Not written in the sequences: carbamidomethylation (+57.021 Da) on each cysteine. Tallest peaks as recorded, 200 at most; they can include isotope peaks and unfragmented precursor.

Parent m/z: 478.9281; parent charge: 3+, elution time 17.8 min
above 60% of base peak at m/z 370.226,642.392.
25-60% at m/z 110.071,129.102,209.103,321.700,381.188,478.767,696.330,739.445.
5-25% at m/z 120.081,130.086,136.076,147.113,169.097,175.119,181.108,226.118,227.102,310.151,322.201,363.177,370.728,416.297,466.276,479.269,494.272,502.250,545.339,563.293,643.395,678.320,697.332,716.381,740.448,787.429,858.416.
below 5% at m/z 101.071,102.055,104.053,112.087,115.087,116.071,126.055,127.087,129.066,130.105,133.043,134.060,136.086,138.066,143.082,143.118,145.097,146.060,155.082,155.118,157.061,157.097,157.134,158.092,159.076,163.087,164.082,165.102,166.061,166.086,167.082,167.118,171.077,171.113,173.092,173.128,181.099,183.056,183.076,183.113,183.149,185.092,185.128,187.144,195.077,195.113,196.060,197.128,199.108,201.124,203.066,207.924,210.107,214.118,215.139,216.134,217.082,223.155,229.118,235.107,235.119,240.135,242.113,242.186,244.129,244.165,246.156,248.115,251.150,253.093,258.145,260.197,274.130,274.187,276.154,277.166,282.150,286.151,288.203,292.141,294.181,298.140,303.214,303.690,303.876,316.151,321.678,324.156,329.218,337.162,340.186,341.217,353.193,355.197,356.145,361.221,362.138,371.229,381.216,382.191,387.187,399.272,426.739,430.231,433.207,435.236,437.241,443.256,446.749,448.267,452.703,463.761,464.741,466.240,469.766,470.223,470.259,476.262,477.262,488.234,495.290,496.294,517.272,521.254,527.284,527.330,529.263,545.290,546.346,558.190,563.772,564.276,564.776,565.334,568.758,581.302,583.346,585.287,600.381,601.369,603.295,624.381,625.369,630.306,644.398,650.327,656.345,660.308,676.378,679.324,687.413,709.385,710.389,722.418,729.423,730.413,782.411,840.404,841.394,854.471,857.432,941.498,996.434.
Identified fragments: 175.119 -> y1 +R | 303.214 -> y2 +K | 416.297 -> y3 +L | 545.339 -> y4 +E | 642.392 -> y5 +P | 321.700 -> y5++ | 739.445 -> y6 +P | 370.226 -> y6++ | 854.471 -> y7 +D | 941.498 -> y8 +S | 209.103 -> b2 +HA | 310.151 -> b3 +T | 381.188 -> b4 +A | 494.272 -> b5 +I | 581.302 -> b6 +S | 696.330 -> b7 +D | 158.092 -> y1-NH3 | 399.272 -> y3-NH3 | 527.330 -> y4-H2O | 624.381 -> y5-H2O | 625.369 -> y5-NH3 | 722.418 -> y6-NH3 | 361.221 -> y6-H2O++ | 292.141 -> b3-H2O | 363.177 -> b4-H2O | 476.262 -> b5-H2O | 563.293 -> b6-H2O | 282.150 -> b6-H2O++ | 678.320 -> b7-H2O | 181.108 -> a2 | 353.193 -> a4 | 466.276 -> a5 | 145.097 -> internal AT-CO | 155.082 -> internal AT-H2O | 157.134 -> internal AI-CO | 167.118 -> internal PP-CO | 173.092 -> internal AT | 173.128 -> internal IS-CO | 183.113 -> internal IS-H2O | 185.128 -> internal AI | 195.113 -> internal PP | 199.108 -> internal PE-CO | 201.124 -> internal IS | 203.066 -> internal SD | 226.118 -> internal ATA-H2O | 227.102 -> internal PE | 242.186 -> internal LK | 244.129 -> internal ATA | 298.140 -> internal ISD-H2O | 316.151 -> internal ISD | 324.156 -> internal PPE | 340.186 -> internal PEL | 371.229 -> internal ELK | 387.187 -> internal AISD | 437.241 -> internal PPEL | 565.334 -> internal PPELK | 102.055 -> Imm-E | 110.071 -> Imm-H | 112.087 -> Imm-R-NH3 | 210.107 -> b2 isotope | 322.201 -> y5++ isotope | 370.728 -> y6++ isotope | 382.191 -> b4 isotope | 477.262 -> b5-H2O isotope | 546.346 -> y4 isotope | 643.395 -> y5 isotope | 644.398 -> y5 2nd isotope | 679.324 -> b7-H2O isotope | 697.332 -> b7 isotope | 740.448 -> y6 isotope
Likeliest peptide: HATAISDPPELKR
Match confidence: near certain
Modified residues: none
Formula: C62H103N19O20
Protein: Nebulette (NEBL, O76041)
Location: 632-644
Taxon: Homo sapiens
Measured neutral mass: 1433.762 Da

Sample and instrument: The sample was obtained from Homo sapiens. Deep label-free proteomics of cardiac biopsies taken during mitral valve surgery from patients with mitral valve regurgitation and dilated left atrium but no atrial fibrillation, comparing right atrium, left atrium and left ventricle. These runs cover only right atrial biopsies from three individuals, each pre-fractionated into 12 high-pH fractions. The sample: material: right atrium biopsy; clinical group: mitral valve regurgitation; fraction: 10. Protein cleavage by trypsin. Acquired on Q Exactive with HCD.